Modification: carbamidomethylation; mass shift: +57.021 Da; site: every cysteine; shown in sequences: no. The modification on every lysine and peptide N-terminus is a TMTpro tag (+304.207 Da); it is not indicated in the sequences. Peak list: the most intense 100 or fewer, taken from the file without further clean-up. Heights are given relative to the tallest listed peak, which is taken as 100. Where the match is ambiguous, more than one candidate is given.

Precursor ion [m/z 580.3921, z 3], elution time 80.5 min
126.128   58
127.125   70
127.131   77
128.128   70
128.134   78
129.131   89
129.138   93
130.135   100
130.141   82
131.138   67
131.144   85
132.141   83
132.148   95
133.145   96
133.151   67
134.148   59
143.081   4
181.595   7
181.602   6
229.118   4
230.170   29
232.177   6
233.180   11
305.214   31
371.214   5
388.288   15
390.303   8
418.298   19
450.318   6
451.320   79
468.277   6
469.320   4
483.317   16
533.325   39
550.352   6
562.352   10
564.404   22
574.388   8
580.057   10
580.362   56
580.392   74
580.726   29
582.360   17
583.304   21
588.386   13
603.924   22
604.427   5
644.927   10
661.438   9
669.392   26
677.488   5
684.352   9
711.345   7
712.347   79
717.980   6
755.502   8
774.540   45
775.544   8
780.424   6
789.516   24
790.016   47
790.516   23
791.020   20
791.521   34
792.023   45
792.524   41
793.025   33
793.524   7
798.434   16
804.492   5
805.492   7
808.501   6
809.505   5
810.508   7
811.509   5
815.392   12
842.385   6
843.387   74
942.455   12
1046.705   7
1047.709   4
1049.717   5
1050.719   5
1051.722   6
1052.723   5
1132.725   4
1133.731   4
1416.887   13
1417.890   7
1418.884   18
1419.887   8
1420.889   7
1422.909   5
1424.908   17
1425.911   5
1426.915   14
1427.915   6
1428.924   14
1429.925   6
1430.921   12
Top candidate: IDKPILK (confident, 99%)
Theoretical neutral mass: 1738.1538 Da
Precursor error: +0.4 ppm
Matched intensity: 64%
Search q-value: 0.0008
From protein: Large ribosomal subunit protein uL2 (Rpl8, P62918)
Species: Mus musculus
Stretches of unproven order: none
Marked peaks: 126.128 [tag reporter] | 127.125 [tag reporter] | 127.131 [tag reporter] | 128.128 [tag reporter] | 128.134 [tag reporter] | 129.131 [tag reporter] | 129.138 [tag reporter] | 130.135 [tag reporter] | 130.141 [tag reporter] | 131.138 [tag reporter] | 131.144 [tag reporter] | 132.141 [tag reporter] | 132.148 [tag reporter] | 133.145 [tag reporter] | 133.151 [tag reporter] | 134.148 [tag reporter] | 305.214 [cleaved tag] | 390.303 [a1] | 418.298 [b1] | 451.320 [y1] | 483.317 [b3 2+] | 533.325 [b2] | 564.404 [y2] | 574.388 [precursor-H2O 3+] | 580.392 [precursor 3+] | 580.726 [precursor 3+ 13C] | 588.386 [b5 2+] | 603.924 [y5 2+] | 604.427 [y5 2+ 13C] | 644.927 [b6 2+] | 661.438 [y6 2+] | 677.488 [y3] | 774.540 [y4] | 775.544 [y4 13C]

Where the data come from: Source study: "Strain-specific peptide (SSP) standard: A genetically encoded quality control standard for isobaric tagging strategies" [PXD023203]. Organism(s): Mus musculus. Sample details: material: liver; mixed channels: liver from 8 mouse strains (129S1/SvImJ, A/J, C57BL/6J, CAST/EiJ, NOD/ShiLtJ, NZO/HlLtJ, PWK/PhJ, WSB/EiJ). The proteins were cleaved with trypsin. Mass spectrometer: Orbitrap Eclipse. Fragmentation method: HCD.